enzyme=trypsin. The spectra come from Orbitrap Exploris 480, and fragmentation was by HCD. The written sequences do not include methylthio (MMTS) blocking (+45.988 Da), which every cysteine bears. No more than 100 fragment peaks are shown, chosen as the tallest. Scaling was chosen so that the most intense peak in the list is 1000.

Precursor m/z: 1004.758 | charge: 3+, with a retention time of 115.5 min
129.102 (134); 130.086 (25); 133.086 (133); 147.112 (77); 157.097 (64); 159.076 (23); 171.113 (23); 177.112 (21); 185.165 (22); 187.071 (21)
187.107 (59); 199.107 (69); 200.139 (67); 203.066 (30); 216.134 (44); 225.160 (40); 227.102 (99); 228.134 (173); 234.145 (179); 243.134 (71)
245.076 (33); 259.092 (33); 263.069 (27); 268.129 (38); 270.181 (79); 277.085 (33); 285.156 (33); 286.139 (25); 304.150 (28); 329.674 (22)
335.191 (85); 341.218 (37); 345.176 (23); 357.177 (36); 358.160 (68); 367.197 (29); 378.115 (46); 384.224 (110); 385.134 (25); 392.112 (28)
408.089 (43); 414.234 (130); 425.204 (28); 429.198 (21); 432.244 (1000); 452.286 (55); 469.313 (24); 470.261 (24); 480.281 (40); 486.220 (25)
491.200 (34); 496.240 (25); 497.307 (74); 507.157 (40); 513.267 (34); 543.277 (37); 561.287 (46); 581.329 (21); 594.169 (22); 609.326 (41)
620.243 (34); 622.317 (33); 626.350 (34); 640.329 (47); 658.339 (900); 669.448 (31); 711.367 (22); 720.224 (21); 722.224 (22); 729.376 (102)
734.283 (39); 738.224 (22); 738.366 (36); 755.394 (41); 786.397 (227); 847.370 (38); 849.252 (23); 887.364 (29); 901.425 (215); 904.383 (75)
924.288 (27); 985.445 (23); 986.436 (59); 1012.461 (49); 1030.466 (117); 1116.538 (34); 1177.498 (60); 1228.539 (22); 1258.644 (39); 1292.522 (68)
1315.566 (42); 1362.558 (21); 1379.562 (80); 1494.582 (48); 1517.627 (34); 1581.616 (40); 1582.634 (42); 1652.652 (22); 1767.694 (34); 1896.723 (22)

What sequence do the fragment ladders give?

Precursor m/z 1004.758, charge 3+, neutral mass 3011.252 Da.

With water plus a proton (19.018) as the starting point, the y ladder from the C-terminus reads:
y1 147.112: +128.094 = K
y2 234.145: +87.033 = S
y3 335.191: +101.046 = T
y4 432.244: +97.053 = P
y5 561.287: +129.043 = E
y6 658.339: +97.052 = P
y7 729.376: +71.037 = A
y8 786.397: +57.021 = G
y9 901.425: +115.028 = D
y10 1030.466: +129.041 = E
y11 1177.498: +147.032 = M(+15.99)
y12 1292.522: +115.024 = D
y13 1379.562: +87.040 = S
y14 1494.582: +115.020 = D
y15 1581.616: +87.034 = S
y16 1652.652: +71.036 = A
y17 1767.694: +115.042 = D
y18 1896.723: +129.029 = E
From the last y ion to the whole peptide (MH+): 1115.54 = an unresolved gap

b ions in order from the N-terminus, measured from a proton (1.007):
b ion 157.097: +156.090 = perhaps R, or G + V (order unknown)
b ion 270.181: +113.084 = L/I
b ion 384.224: +114.043 = N
b ion 497.307: +113.083 = L/I
b ion 626.350: +129.043 = E
b ion 755.394: +129.044 = E
b ion 904.383: +148.989 = C(+45.99)
b ion 1116.538: +212.155 = perhaps L/I + V (order unknown)

That gives (156.090 Da)LNLEEC(212.155 Da)EDASDSDM(ox)EDGAPEPTSK; these steps do not settle the rest. L stands for leucine or isoleucine, which have the same mass.

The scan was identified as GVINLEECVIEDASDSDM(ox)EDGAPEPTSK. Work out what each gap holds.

GV accounts for the 156.090 gap (calc. 156.090).
VI accounts for the 212.155 gap (calc. 212.152).
Calculated mass 3011.257 Da; observed 3011.252 Da.

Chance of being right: 99%
Explained peaks: 129.102 (a2), 130.086 (y1-NH3), 147.112 (y1), 157.097 (b2), 159.076 (int AS), 171.113 (int PT-CO), 187.071 (int DA), 199.107 (int PT), 200.139 (int IN-CO), 203.066 (int SD), 216.134 (y2-H2O), 227.102 (int PE), 228.134 (int IN), 234.145 (y2), 243.134 (int LE), 245.076 (int ED), 259.092 (int EE), 263.069 (int DM(ox)), 268.129 (int PTS-H2O), 270.181 (b3), 277.085 (int M(ox)E), 286.139 (int PTS), 329.674 (y6++), 335.191 (y3), 341.218 (int INL), 357.177 (int NLE), 358.160 (int IED), 367.197 (b4-NH3), 378.115 (int ECV), 384.224 (b4), 392.112 (int DM(ox)E), 408.089 (int EEC), 414.234 (y4-H2O), 425.204 (int PEPT), 429.198 (int IEDA), 432.244 (y4), 469.313 (a5), 470.261 (int INLE), 480.281 (b5-NH3), 486.220 (int NLEE), 491.200 (int ECVI), 497.307 (b5), 507.157 (int EECV), 543.277 (y5-H2O), 561.287 (y5), 609.326 (b6-NH3), 626.350 (b6), 640.329 (y6-H2O), 658.339 (y6), 711.367 (y7-H2O), 729.376 (y7), 738.366 (b7-NH3), 755.394 (b7), 786.397 (y8), 887.364 (b8-NH3), 901.425 (y9), 904.383 (b8), 985.445 (b9-H2O), 986.436 (b9-NH3), 1012.461 (y10-H2O), 1030.466 (y10), 1116.538 (b10), 1177.498 (y11), 1292.522 (y12), 1315.566 (y13-CH4SO), 1379.562 (y13), 1494.582 (y14), 1517.627 (y15-CH4SO), 1581.616 (y15), 1652.652 (y16), 1767.694 (y17), 1896.723 (y18)